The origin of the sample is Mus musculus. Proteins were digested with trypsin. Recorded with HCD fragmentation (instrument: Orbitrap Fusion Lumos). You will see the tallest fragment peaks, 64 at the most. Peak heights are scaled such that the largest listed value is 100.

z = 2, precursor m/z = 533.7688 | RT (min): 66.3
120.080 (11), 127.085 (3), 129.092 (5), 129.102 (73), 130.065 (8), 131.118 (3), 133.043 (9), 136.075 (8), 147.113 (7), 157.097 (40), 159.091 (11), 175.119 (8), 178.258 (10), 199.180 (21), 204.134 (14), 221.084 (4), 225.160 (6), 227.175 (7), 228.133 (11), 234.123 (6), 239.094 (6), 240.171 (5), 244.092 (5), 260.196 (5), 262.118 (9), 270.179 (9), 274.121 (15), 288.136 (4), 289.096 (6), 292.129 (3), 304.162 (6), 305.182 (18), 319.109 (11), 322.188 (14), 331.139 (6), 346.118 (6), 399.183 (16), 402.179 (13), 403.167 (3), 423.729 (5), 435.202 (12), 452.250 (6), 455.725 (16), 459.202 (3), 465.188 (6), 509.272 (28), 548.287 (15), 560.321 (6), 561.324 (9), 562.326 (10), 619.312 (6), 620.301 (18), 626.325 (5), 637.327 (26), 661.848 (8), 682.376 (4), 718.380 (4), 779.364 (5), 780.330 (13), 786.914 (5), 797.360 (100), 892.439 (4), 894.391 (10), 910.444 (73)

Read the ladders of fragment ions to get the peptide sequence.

At charge 2+, a precursor m/z of 533.7688 gives a neutral mass of 1065.523 Da.

Take water plus a proton (19.018) as the start and read the y series from the C-terminus:
y1 147.113: +128.095 = K
y2 204.134: +57.021 = G
y3 305.182: +101.048 = T
y4 452.250: +147.068 = F
y5 509.272: +57.022 = G
y6 637.327: +128.055 = Q
y7 797.360: +160.033 = C(+57.02)
y8 910.444: +113.084 = L/I
MH+ - last y ion: 156.09 = a mass that would fit R, or G + V

b series, N-terminal end first, starting from the mass of a proton (1.007):
b(n) 157.097: +156.090 = a mass that would fit R, or G + V
b(n) 270.179: +113.082 = L/I

Partial sequence: [156.090]LC[+57.0215]QGFTGK. Read L as L or I.

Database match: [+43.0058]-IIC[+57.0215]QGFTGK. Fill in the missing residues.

- [+43.0058]-I: calculated 156.090, observed 156.090
Peptide mass: 1065.528 Da (calculated).

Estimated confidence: 85%
Assigned peaks: 120.080: imm F; 129.102: a1+; 133.043: imm C(cam); 147.113: y1+; 157.097: b1+; 204.134: y2+; 270.179: b2+; 274.121: int. IC[+57.0215]; 289.096: int. C[+57.0215]Q; 305.182: y3+; 346.118: int. C[+57.0215]QG; 399.183: y7++; 402.179: int. IC[+57.0215]Q; 452.250: y4+; 455.725: y8++; 459.202: int. IC[+57.0215]QG; 509.272: y5+; 620.301: y6-NH3+; 637.327: y6+; 780.330: y7-NH3+; 797.360: y7+; 892.439: y8-H2O+; 910.444: y8+